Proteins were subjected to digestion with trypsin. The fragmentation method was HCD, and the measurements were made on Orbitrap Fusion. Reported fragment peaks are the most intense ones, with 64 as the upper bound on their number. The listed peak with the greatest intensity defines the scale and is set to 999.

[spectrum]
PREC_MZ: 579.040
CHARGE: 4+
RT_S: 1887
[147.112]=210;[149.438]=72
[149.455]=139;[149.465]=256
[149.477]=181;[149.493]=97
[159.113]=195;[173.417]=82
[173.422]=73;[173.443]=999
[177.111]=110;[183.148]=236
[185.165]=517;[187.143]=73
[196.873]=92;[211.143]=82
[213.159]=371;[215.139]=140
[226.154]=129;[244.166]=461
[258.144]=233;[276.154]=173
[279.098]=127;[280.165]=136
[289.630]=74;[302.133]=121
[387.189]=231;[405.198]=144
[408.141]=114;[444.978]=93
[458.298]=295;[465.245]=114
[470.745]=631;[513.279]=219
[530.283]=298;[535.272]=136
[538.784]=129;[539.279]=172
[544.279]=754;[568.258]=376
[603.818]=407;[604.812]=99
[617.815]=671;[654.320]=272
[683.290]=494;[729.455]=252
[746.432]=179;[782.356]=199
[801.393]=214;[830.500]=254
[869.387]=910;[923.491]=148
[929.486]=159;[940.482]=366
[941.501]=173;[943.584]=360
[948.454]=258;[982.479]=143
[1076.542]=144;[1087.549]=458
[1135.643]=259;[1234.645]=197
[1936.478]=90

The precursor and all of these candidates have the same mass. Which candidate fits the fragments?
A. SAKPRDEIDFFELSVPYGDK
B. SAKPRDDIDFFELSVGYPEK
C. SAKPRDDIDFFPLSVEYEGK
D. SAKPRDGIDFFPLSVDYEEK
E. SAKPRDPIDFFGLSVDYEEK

D, peptide SAKPRDGIDFFPLSVDYEEK. The matched b and y ions number 2 for A, 2 for B, 1 for C, 14 for D and 8 for E.

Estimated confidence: very strong
Peaks accounted for: [(147.112, "y(1)"), (183.148, "PL-CO internal"), (211.143, "PL internal"), (226.154, "KP internal"), (258.144, "y(2)-H2O"), (276.154, "y(2)"), (279.098, "DY internal"), (302.133, "SVD internal"), (387.189, "y(3)-H2O"), (405.198, "y(3)"), (408.141, "DYE internal"), (470.745, "b(9)^2"), (535.272, "b(10)-H2O^2"), (544.279, "b(10)^2"), (568.258, "y(4)"), (617.815, "b(11)^2"), (654.320, "PRDGID internal"), (683.290, "y(5)"), (782.356, "y(6)"), (801.393, "y(13)^2"), (869.387, "y(7)"), (940.482, "b(9)"), (982.479, "y(8)"), (1087.549, "b(10)")]